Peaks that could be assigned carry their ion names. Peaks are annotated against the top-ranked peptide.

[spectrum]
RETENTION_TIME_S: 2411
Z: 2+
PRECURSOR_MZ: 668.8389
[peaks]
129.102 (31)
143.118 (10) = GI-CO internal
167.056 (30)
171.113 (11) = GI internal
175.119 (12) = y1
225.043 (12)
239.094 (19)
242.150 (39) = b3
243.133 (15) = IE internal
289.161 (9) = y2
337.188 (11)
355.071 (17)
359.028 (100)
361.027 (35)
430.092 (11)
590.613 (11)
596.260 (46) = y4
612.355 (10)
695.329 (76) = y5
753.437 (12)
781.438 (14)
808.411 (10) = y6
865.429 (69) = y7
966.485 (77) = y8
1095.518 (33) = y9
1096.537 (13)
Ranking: {"AGIETGIVFC(cam)NR": "99%"}
Mass error: +2.0 ppm | Matched intensity: 56% | Backbone bonds with an ion: 8 of 11 | Source protein: DEAD-box ATP-dependent RNA helicase RhpA (rhlB, A0A0H3C8I9) | Taxon: Caulobacter vibrioides | Order not shown by the fragments: A1-I3, F9-C10

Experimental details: The biological material was derived from Caulobacter vibrioides. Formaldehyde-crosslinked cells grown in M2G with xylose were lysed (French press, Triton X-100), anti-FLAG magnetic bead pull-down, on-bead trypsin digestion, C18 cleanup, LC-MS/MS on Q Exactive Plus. Sample details: strain: NA1000 derivative; material: cells; extract: anti-FLAG co-immunoprecipitation after formaldehyde crosslinking. The protease here was trypsin. Instrument = Q Exactive Plus; fragmentation = HCD.